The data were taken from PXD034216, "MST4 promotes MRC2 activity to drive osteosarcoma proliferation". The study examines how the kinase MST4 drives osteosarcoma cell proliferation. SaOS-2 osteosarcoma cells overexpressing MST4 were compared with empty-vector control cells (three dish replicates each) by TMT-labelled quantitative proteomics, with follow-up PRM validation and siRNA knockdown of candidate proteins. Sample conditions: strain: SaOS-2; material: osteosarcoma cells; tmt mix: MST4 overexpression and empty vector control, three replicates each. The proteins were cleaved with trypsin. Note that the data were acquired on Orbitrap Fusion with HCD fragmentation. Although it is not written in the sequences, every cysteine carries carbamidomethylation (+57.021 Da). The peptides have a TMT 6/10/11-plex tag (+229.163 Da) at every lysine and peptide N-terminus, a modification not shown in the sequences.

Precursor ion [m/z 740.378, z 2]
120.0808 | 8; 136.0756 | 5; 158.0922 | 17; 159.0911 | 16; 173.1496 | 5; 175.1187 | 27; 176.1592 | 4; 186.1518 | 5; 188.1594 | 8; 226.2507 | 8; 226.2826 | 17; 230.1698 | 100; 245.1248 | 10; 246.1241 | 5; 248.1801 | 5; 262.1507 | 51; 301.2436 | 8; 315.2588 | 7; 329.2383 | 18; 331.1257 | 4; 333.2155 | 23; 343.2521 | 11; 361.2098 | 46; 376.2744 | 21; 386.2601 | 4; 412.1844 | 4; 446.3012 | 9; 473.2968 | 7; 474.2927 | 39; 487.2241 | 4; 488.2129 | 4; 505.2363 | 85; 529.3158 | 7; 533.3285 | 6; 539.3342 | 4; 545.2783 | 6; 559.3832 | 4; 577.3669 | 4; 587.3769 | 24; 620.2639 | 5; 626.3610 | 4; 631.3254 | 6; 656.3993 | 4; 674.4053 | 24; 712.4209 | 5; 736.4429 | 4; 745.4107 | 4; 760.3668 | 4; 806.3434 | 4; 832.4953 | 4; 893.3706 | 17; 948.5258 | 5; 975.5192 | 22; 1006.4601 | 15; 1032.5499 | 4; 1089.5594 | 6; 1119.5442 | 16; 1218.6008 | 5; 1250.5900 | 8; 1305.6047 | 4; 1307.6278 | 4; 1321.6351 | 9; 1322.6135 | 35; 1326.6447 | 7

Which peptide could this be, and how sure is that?
MLLSWDGGESR
How sure: very high

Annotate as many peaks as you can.
y1 = 175.1187, y2 = 262.1507, y5 = 505.2363, y6 = 620.2639, y7 = 806.3434, y8 = 893.3706, y9 = 1006.4601, y10 = 1119.5442, b1 = 361.2098, b2 = 474.2927, b3 = 587.3769, b4 = 674.4053, b6 = 975.5192, b7 = 1032.5499, b8 = 1089.5594, b9 = 1218.6008, y1-17 = 158.0922, y2-17 = 245.1248, y5-18 = 487.2241, y5-17 = 488.2129, b4-18 = 656.3993, a1 = 333.2155, a2 = 446.3012, a3 = 559.3832, internal GGES = 331.1257, imm W = 159.0911, whole tag = 230.1698

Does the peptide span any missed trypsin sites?
None present.